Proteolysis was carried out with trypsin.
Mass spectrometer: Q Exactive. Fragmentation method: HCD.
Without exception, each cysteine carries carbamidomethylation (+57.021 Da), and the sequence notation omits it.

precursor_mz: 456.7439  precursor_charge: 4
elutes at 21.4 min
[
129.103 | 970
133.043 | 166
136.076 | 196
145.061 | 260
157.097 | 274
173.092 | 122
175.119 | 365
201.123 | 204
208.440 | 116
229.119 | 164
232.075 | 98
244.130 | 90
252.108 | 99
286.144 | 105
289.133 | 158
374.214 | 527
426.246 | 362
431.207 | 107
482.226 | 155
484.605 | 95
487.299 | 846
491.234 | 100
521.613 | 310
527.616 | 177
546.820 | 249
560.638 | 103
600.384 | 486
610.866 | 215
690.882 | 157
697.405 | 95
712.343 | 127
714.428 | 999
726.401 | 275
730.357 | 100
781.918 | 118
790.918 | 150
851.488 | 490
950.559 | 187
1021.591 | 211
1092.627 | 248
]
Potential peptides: {"SGVEACKAAVHNLLAQR": "99%"}
Mods: only the fixed ones; Precursor mass error: -0.4 ppm; Share of listed intensity explained: 87%; Measured neutral mass: 1822.946 Da
Explained peaks: 129.103 [internal GV-CO], 133.043 [imm(C(cam))], 145.061 [b2], 157.097 [internal GV], 175.119 [y1], 201.123 [internal VE-CO], 229.119 [internal VE], 232.075 [internal AC], 244.130 [b3], 252.108 [internal HN], 289.133 [internal CK], 374.214 [y3], 426.246 [y7++], 431.207 [internal ACKA], 484.605 [y13+++], 487.299 [y4], 527.616 [y14+++], 546.820 [y10++], 560.638 [y15+++], 600.384 [y5], 610.866 [y11++], 690.882 [y12++], 697.405 [y6-NH3], 714.428 [y6], 726.401 [y13++], 781.918 [y14-H2O++], 790.918 [y14++], 851.488 [y7], 950.559 [y8], 1021.591 [y9], 1092.627 [y10]